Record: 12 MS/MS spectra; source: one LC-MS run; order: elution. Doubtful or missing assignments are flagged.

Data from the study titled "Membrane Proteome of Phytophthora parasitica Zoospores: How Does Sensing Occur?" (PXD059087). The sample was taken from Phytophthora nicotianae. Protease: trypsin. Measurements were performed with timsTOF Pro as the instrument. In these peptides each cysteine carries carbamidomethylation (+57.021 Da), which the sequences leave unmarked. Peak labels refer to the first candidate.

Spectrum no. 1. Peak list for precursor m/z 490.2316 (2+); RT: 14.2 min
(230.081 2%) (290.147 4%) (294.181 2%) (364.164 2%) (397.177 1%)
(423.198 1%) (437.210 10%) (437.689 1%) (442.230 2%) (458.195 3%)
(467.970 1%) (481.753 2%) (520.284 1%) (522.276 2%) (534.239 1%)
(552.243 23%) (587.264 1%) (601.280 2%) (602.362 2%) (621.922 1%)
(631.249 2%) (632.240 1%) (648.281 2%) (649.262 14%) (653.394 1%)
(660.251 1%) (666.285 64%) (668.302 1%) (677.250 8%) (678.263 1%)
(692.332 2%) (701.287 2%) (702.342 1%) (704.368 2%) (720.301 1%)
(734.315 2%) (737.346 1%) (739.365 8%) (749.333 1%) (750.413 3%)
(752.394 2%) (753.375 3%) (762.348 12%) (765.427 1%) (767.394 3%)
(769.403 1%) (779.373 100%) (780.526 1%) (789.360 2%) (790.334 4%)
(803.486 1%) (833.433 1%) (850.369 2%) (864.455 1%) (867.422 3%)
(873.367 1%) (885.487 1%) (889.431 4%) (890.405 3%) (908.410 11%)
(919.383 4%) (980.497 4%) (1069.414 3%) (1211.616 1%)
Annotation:
290.147: y2
437.210: y3
534.239: y4-H2O
552.243: y4
648.281: y5-H2O
649.262: y5-NH3
666.285: y5
762.348: y6-NH3
779.373: y6
890.405: y7-H2O
908.410: y7
Match: AELNDFDR
Probability: 99%
Formula: C41H62N12O16; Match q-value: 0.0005; Residues whose order the peaks leave open: D7-R8

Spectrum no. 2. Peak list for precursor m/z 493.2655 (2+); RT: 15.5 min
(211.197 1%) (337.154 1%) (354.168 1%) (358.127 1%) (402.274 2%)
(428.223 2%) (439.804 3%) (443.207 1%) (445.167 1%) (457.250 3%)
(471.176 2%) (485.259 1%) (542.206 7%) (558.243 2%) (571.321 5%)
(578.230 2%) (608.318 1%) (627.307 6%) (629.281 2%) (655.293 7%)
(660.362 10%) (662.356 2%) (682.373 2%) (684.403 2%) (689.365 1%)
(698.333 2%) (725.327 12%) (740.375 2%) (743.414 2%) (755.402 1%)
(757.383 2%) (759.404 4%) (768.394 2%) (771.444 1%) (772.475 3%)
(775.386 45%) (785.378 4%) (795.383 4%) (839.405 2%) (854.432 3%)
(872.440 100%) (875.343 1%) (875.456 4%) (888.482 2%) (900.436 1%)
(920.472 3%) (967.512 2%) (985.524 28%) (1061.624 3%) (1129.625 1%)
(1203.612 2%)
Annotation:
402.274: y4
471.176: int PDEE
655.293: b6
660.362: y6
757.383: y7-H2O
775.386: y7
839.405: b8
854.432: y8-H2O
872.440: y8
985.524: precursor
Match: LPDEEALAK
Probability: 95%
Formula: C43H72N10O16; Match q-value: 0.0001; Residues whose order the peaks leave open: L7-A8

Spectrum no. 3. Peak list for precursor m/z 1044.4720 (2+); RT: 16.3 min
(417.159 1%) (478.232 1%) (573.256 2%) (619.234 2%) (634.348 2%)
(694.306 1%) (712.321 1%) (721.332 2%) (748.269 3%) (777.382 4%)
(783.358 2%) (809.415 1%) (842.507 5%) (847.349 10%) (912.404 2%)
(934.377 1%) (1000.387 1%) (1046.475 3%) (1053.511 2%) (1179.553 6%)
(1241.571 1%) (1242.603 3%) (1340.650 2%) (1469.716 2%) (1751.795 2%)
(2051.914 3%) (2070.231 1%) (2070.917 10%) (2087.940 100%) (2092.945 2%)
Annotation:
417.159: b4
619.234: b6
634.348: y6
748.269: b7
847.349: b8
934.377: b9
1053.511: y11
1241.571: y13
1340.650: y14
1469.716: y15
2087.940: precursor
Match: ACNAAMEVSTGSTSSGSTEIK
Probability: 90%
Formula: C81H138N24O36S2; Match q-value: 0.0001; Residues whose order the peaks leave open: A1-A4, A5-M6, G11-S15, G16-K21

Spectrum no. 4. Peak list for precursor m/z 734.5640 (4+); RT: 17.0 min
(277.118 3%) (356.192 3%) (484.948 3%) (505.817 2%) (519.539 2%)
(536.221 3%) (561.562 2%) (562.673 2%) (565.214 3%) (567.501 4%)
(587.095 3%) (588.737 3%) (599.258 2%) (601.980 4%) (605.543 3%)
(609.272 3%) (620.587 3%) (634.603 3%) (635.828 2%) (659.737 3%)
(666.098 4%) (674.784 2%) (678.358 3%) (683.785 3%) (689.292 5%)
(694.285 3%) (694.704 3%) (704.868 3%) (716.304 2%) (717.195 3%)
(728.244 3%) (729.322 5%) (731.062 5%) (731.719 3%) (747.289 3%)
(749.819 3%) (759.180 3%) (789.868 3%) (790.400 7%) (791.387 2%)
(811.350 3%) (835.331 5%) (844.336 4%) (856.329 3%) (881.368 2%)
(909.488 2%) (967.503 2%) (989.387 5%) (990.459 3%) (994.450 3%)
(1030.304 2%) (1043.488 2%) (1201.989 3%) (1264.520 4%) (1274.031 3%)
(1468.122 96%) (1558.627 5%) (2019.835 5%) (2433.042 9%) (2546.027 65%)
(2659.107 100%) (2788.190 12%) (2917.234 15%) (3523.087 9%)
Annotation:
277.118: b2
689.292: y11++
790.400: y6
1201.989: b21++
1264.520: y22-H2O++
1468.122: precursor++
1558.627: b14
2546.027: y22
2659.107: y23
2788.190: y24
Match: FELDGSEHGAEQEEDEDEVEQEEKK
Probability: 90%
Formula: C120H179N31O55; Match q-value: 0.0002; Residues whose order the peaks leave open: D4-E14, D15-V19, E20-Q21, E22-K25

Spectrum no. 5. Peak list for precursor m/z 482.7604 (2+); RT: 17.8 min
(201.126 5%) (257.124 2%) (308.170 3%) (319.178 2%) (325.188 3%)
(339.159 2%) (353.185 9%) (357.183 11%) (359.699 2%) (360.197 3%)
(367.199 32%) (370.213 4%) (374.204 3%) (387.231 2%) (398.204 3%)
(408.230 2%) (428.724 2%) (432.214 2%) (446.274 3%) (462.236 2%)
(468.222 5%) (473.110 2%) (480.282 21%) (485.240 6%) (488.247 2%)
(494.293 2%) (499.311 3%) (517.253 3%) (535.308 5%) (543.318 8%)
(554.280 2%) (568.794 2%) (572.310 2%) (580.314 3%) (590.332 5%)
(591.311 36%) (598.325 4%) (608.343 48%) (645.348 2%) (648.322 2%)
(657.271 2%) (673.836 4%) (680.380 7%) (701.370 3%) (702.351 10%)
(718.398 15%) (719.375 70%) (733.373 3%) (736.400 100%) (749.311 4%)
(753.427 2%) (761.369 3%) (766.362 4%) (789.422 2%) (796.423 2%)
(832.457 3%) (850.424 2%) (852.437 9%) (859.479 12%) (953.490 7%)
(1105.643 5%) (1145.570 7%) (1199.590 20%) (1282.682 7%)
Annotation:
201.126: a2
257.124: int QQ
357.183: b3
367.199: y3
370.213: int LQQ
462.236: int QIYG
480.282: y4
485.240: b4
580.314: b5-H2O
591.311: y5-NH3
598.325: b5
608.343: y5
719.375: y6-NH3
736.400: y6
761.369: b6
832.457: y7-NH3
Match: DLQQIYGK
Probability: 99%
Formula: C43H69N11O14; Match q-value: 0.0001; Residues whose order the peaks leave open: D1-L2, G7-K8
Apparently also in the isolation window: VFM[+15.9949]VTGDHPLTGR [z=3] - y4 446.274, y8 852.437, y9 953.490, y11 1199.590

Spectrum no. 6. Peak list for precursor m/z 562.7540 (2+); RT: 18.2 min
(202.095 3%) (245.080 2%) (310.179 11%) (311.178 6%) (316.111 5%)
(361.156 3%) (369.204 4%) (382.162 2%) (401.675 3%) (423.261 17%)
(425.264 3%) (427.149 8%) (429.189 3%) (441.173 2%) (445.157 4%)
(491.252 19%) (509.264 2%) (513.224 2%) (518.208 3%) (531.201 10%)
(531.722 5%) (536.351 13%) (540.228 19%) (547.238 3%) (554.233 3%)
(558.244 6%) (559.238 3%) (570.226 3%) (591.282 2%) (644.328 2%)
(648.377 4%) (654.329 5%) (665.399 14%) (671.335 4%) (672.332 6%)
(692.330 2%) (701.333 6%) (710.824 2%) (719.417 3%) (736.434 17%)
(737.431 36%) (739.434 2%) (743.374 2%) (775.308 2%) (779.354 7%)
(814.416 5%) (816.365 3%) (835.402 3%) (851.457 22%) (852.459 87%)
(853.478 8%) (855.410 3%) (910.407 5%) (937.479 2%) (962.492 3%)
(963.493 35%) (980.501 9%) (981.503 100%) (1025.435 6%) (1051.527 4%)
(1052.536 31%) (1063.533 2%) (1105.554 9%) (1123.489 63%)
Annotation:
513.224: y8++
591.282: y4
692.330: y5
910.407: y7
1025.435: y8
Match: VDMSTEEWK
Probability: 90%
Formula: C48H73N11O18S; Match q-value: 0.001; Residues whose order the peaks leave open: M3-S4, E6-K9
Apparently also in the isolation window: AAEDAELIYK [z=2] - y2 310.179, y3 423.261, y4 536.351, y6 736.434, y7 851.457, y8 980.501

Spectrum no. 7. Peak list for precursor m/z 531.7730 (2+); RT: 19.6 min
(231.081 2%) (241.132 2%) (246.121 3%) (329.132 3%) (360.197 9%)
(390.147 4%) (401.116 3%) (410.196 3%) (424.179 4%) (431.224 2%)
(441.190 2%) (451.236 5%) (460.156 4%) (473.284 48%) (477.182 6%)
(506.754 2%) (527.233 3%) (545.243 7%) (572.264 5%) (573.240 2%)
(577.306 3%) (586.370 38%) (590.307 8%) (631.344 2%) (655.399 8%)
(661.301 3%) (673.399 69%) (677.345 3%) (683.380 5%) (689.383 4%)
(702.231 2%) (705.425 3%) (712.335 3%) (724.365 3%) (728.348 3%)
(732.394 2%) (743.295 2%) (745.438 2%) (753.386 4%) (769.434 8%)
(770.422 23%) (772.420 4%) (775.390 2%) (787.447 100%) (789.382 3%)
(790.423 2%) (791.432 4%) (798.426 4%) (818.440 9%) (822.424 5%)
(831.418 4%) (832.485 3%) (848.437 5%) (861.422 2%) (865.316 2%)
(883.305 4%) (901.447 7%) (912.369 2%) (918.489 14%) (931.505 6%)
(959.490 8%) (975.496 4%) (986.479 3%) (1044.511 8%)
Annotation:
360.197: y3
390.147: b4
451.236: y8-NH3++
460.156: b5-NH3
473.284: y4
477.182: b5
573.240: b6-NH3
586.370: y5
655.399: y6-H2O
673.399: y6
769.434: y7-H2O
770.422: y7-NH3
787.447: y7
901.447: y8-NH3
918.489: y8
975.496: y9
Match: SGMNSLLNAR
Probability: 99%
Formula: C42H75N15O15S; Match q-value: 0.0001; Residues whose order the peaks leave open: N8-R10

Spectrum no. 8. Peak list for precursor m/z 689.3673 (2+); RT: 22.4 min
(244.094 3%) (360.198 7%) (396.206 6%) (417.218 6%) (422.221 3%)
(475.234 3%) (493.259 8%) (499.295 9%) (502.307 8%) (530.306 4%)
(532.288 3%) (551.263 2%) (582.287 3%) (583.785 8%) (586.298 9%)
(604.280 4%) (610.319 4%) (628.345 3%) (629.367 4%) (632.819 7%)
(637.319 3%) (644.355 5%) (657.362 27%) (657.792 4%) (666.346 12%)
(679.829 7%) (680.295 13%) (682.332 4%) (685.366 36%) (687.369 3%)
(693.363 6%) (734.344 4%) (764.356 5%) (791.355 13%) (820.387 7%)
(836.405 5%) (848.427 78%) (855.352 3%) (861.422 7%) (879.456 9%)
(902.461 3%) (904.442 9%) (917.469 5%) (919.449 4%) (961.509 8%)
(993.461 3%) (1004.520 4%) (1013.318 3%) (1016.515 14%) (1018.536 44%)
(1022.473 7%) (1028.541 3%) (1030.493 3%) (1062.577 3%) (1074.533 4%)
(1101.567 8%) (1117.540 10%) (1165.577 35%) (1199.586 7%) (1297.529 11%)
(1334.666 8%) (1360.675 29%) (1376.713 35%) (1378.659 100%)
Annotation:
360.198: b3
417.218: b4
499.295: y4
502.307: a5
530.306: b5
610.319: y5-H2O
628.345: y5
629.367: b6-CH4SO
632.819: y11++
657.362: precursor-CH4SO++
685.366: y6
693.363: b6
848.427: y7
861.422: b8-H2O
961.509: y8
1018.536: y9
1101.567: y10-CH4SO
1165.577: y10
Match: IVM[+15.9949]GLYGEVQPR
Probability: 99%
Formula: C61H100N16O18S; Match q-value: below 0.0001; Residues whose order the peaks leave open: V9-R12

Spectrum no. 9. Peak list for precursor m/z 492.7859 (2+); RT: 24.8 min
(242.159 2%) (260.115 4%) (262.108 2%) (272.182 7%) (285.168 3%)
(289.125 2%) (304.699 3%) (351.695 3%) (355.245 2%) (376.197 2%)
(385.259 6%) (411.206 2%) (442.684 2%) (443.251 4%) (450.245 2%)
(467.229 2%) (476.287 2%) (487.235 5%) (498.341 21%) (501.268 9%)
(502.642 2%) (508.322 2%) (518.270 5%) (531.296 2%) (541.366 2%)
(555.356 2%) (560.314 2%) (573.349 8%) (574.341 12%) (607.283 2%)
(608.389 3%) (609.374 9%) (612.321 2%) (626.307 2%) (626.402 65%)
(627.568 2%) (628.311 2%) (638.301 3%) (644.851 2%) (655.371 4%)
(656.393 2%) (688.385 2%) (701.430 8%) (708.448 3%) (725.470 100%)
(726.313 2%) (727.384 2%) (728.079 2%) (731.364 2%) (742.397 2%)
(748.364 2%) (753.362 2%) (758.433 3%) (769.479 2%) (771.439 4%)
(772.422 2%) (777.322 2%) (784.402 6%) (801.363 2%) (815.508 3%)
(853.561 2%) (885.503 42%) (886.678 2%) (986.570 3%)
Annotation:
385.259: y3
443.251: y7++
487.235: b4
498.341: y4
609.374: y5-NH3
626.402: y5
708.448: y6-NH3
725.470: y6
885.503: y7
Match: VCVQLLPR
Probability: 99%
Formula: C43H77N13O11S; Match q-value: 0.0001; Residues whose order the peaks leave open: L6-R8

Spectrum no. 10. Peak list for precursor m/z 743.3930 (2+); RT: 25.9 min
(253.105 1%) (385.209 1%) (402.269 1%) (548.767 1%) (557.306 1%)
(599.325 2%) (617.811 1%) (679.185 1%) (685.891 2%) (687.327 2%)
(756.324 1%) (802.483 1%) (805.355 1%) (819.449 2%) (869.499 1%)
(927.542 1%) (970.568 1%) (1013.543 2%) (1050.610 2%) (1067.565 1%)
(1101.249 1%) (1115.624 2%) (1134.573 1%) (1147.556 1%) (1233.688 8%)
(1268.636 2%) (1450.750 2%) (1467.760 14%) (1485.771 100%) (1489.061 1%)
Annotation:
402.269: y4
756.324: b7
1233.688: y12
1268.636: b12
1485.771: precursor
Match: DHPSTFALSQLAAK
Probability: 90%
Formula: C66H104N18O21; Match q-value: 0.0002; Residues whose order the peaks leave open: D1-H2, P3-A7, L8-Q10, L11-A12, A13-K14

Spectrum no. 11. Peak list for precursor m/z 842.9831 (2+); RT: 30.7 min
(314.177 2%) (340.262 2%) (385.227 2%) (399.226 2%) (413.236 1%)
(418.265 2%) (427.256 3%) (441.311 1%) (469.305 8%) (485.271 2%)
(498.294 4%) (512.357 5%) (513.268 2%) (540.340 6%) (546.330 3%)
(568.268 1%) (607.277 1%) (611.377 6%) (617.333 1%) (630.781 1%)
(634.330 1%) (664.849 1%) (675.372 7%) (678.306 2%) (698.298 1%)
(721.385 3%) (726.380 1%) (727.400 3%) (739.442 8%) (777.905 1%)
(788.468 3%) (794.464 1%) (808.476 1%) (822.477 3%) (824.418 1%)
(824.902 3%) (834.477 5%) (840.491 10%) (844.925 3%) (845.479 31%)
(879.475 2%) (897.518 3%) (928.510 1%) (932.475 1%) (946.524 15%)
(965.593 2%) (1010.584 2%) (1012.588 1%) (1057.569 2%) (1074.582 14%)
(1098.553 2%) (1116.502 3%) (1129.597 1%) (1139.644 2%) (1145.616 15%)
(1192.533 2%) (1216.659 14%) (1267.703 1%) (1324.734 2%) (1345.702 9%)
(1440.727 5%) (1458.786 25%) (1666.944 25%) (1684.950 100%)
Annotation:
340.262: b3
418.265: y4
427.256: int ILEA
441.311: a4
469.305: b4
540.340: b5
546.330: y5
611.377: b6
664.849: y13-NH3++
675.372: y6
721.385: y14-NH3++
739.442: b7
788.468: y7
822.477: b8-H2O
834.477: precursor-NH3++
840.491: b8
845.479: y8
897.518: b9
928.510: y9-H2O
946.524: y9
1010.584: b10
1057.569: y10-NH3
1074.582: y10
1139.644: b11
1145.616: y11
1216.659: y12
1267.703: b12
1324.734: b13
1345.702: y13
1458.786: y14
1684.950: precursor
Match: LILEAAQTGIEQGITK
Probability: 50%
Other contenders: LILEAAQTGIEQGLTK, 50%
I/L variants: identical fragment masses.

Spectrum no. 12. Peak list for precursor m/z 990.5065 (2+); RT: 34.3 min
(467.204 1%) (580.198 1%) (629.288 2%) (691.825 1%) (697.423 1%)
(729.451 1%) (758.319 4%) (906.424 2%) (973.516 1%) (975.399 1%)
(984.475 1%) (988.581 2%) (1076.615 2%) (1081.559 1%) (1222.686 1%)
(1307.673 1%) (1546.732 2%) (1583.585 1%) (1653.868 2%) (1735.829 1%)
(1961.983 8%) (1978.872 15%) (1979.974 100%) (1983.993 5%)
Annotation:
629.288: b6
729.451: y7
758.319: b7
988.581: y10
1222.686: y12
Match: DPSIDTEFSGTTAVVSVVR
Probability: 60%
Other contenders: other, 40%